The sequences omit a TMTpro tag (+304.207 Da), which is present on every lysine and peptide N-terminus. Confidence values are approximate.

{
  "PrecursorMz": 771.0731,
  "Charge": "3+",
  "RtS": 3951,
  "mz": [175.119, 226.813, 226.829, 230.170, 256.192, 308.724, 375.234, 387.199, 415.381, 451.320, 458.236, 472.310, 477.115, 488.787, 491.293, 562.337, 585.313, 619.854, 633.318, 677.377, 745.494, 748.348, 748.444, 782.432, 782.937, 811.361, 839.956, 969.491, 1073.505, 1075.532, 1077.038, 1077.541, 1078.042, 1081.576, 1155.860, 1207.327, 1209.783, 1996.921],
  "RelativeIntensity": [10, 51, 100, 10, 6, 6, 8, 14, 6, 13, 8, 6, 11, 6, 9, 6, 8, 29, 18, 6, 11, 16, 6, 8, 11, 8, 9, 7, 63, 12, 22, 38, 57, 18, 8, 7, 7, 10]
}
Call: WAKEDPLDDEEISR
Conf.: very high
Modifications: only the fixed ones
Theoretical neutral mass: 2310.1989 Da
Share of listed intensity explained: 29%
Cleavages seen: 7 of 13
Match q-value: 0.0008
Taxon: Bdellovibrio bacteriovorus
Observed mass: 2310.197 Da
Order not fixed by the main ion series: K3-D5, P6-D8, I12-S13
Labelled peaks: 175.119 [y1], 375.234 [y3], 491.293 [b1], 562.337 [b2], 619.854 [b5++], 633.318 [y5], 677.377 [internal-KED], 748.348 [y6], 782.432 [b8++], 782.937 [b8++ M+1], 839.956 [b9++], 1073.505 [y9]

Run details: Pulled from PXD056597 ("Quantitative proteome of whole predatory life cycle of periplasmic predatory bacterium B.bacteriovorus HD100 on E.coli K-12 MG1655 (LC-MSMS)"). The sample was sourced from Bdellovibrio bacteriovorus HD100. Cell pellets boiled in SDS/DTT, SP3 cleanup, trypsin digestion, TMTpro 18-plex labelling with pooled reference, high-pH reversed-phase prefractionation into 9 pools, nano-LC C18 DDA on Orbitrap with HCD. The sample: strain: HD100 and K-12 MG1655; material: cell pellet; genotype: wild type; medium: Ca/HEPES buffer. Proteins were digested with trypsin. The peptides were measured on Orbitrap Fusion Lumos.